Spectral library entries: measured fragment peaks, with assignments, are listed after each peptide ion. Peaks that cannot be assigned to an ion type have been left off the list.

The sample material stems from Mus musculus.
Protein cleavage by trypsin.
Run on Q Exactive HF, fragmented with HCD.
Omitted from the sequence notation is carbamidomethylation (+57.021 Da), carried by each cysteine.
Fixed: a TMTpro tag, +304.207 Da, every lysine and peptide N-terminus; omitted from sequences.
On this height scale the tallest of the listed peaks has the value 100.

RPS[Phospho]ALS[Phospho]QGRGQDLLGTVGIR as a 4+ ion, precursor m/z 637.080
158.092 21 "y1-NH3"
175.119 71 "y1"
231.161 38 "b1 2+"
305.214 18 "intact tag"
314.198 70 "b3-H3PO4 2+"
328.198 18 "y3-NH3"
345.225 20 "y3"
349.717 33 "b4-H3PO4 2+"
444.291 33 "y4"
545.341 18 "y5"
602.363 100 "y6"
715.446 58 "y7"
726.407 24 "y14-H2O 2+"
735.414 13 "y14 2+"
769.924 23 "y15-H3PO4 2+"
770.425 26 "y15-H3PO4 2+ M+1"
826.466 15 "y16-H3PO4 2+"
828.530 98 "y8"
861.984 15 "y17-H3PO4 2+"
1128.637 15 "y11"
Certainty: 0.99